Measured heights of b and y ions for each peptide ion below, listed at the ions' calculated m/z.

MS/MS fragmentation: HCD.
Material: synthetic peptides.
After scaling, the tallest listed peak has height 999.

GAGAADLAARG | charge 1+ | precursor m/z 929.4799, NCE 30
1. 303.178 [50] y3
2. 374.215 [60] y4
3. 443.188 [30] b6
4. 487.299 [999] y5
5. 556.273 [80] b7
6. 627.310 [90] b8
7. 801.421 [40] y9
8. 854.448 [140] b10
9. 872.458 [90] y10

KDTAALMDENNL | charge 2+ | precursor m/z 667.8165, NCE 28
1. 132.102 [90] y1
2. 244.129 [210] b2
3. 246.145 [270] y2
4. 345.177 [90] b3
5. 360.188 [100] y3
6. 416.214 [220] b4
7. 423.705 [20] b8++
8. 487.251 [589] b5
9. 489.230 [40] y4
10. 545.248 [70] b10++
11. 600.335 [999] b6
12. 602.269 [280] b11++
13. 604.257 [60] y5
14. 731.376 [709] b7
15. 735.298 [130] y6
16. 846.403 [320] b8
17. 848.382 [70] y7
18. 919.419 [30] y8
19. 975.445 [260] b9
20. 1089.488 [280] b10
21. 1203.531 [90] b11

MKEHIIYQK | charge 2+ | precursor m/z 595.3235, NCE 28
1. 147.113 [390] y1
2. 260.143 [390] b2
3. 275.171 [220] y2
4. 389.185 [330] b3
5. 401.235 [60] y6++
6. 438.235 [430] y3
7. 465.756 [70] y7++
8. 522.271 [240] b8++
9. 526.244 [190] b4
10. 529.803 [420] y8++
11. 551.319 [390] y4
12. 639.328 [310] b5
13. 664.403 [290] y5
14. 752.412 [440] b6
15. 801.462 [639] y6
16. 915.476 [280] b7
17. 930.504 [999] y7
18. 1043.534 [400] b8
19. 1058.599 [120] y8

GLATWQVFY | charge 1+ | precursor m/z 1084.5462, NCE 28
1. 171.113 [61] b2
2. 182.081 [31] y1
3. 242.150 [92] b3
4. 329.150 [214] y2
5. 343.198 [428] b4
6. 428.218 [51] y3
7. 529.277 [336] b5
8. 556.277 [296] y4
9. 657.336 [438] b6
10. 742.356 [122] y5
11. 756.404 [999] b7
12. 903.472 [316] b8

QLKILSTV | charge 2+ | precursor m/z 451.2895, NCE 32
1. 118.086 [999] y1
2. 219.134 [779] y2
3. 242.150 [90] b2
4. 306.166 [70] y3
5. 370.245 [70] b3
6. 392.750 [50] b7++
7. 483.329 [140] b4
8. 596.413 [110] b5
9. 660.429 [210] y6
10. 683.445 [120] b6
11. 784.493 [70] b7

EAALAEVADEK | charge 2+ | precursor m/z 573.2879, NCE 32
1. 147.113 [50] y1
2. 201.087 [310] b2
3. 272.124 [320] b3
4. 276.155 [220] y2
5. 385.208 [60] b4
6. 391.182 [150] y3
7. 437.729 [20] y8++
8. 456.245 [20] b5
9. 462.219 [260] y4
10. 561.288 [300] y5
11. 690.330 [450] y6
12. 761.368 [999] y7
13. 874.452 [240] y8
14. 945.489 [220] y9
15. 1016.526 [20] y10

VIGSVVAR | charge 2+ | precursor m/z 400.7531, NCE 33
1. 175.119 [150] y1
2. 213.160 [60] b2
3. 246.156 [20] y2
4. 345.224 [50] y3
5. 444.293 [40] y4
6. 531.325 [60] y5
7. 588.346 [999] y6
8. 701.430 [130] y7

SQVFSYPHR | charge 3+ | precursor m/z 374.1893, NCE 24
1. 175.119 [150] y1
2. 205.119 [180] y3++
3. 216.098 [549] b2
4. 286.651 [80] y4++
5. 312.178 [110] y2
6. 315.166 [60] b3
7. 330.167 [60] y5++
8. 403.701 [270] y6++
9. 409.231 [999] y3
10. 453.235 [70] y7++
11. 549.267 [10] b5
12. 572.294 [240] y4
13. 659.326 [839] y5
14. 806.394 [200] y6

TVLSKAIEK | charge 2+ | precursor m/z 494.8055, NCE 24
1. 147.113 [90] y1
2. 201.123 [619] b2
3. 276.155 [40] y2
4. 314.207 [80] b3
5. 389.239 [20] y3
6. 394.747 [599] y7++
7. 401.239 [20] b4
8. 444.282 [120] y8++
9. 460.277 [60] y4
10. 588.372 [60] y5
11. 600.372 [20] b6
12. 675.404 [310] y6
13. 713.456 [30] b7
14. 788.488 [999] y7
15. 842.498 [60] b8

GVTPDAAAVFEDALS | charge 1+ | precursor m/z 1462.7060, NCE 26
1. 258.145 [10] b3
2. 534.241 [20] y5
3. 541.262 [60] b6
4. 612.299 [180] b7
5. 683.336 [559] b8
6. 780.377 [80] y7
7. 782.404 [999] b9
8. 851.415 [70] y8
9. 922.452 [30] y9
10. 929.473 [370] b10
11. 993.489 [30] y10
12. 1058.515 [240] b11
13. 1173.542 [200] b12
14. 1205.568 [280] y12
15. 1244.579 [480] b13
16. 1306.616 [100] y13
17. 1357.663 [400] b14

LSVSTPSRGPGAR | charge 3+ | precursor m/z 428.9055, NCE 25
1. 201.123 [140] b2
2. 399.222 [120] y8++
3. 449.746 [100] y9++
4. 493.262 [679] y10++
5. 542.797 [909] y11++
6. 586.313 [999] y12++

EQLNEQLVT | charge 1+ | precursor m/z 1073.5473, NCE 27
1. 219.134 [21] y2
2. 258.108 [393] b2
3. 332.218 [11] y3
4. 371.193 [383] b3
5. 460.277 [106] y4
6. 485.235 [999] b4
7. 589.319 [11] y5
8. 614.278 [584] b5
9. 703.362 [21] y6
10. 742.337 [563] b6
11. 816.446 [42] y7
12. 855.421 [829] b7
13. 954.489 [404] b8

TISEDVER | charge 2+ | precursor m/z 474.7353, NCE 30
1. 175.119 [60] y1
2. 215.139 [120] b2
3. 403.230 [60] y3
4. 518.257 [70] y4
5. 647.299 [60] y5
6. 734.332 [999] y6
7. 847.416 [10] y7

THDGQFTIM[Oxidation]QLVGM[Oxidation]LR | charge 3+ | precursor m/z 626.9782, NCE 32
1. 175.119 [120] y1
2. 239.114 [220] b2
3. 288.203 [60] y2
4. 296.168 [30] y5++
5. 343.648 [20] b6++
6. 354.141 [100] b3
7. 394.172 [120] b7++
8. 411.162 [40] b4
9. 435.238 [40] y3
10. 450.714 [40] b8++
11. 490.257 [80] y8++
12. 492.260 [679] y4
13. 524.232 [110] b9++
14. 539.221 [210] b5
15. 588.261 [40] b10++
16. 591.328 [999] y5
17. 644.803 [40] b11++
18. 686.289 [250] b6
19. 704.412 [340] y6
20. 787.337 [330] b7
21. 832.471 [270] y7
22. 900.421 [280] b8
23. 979.506 [130] y8
24. 1047.456 [100] b9
25. 1092.590 [20] y9
26. 1175.515 [80] b10
27. 1288.599 [10] b11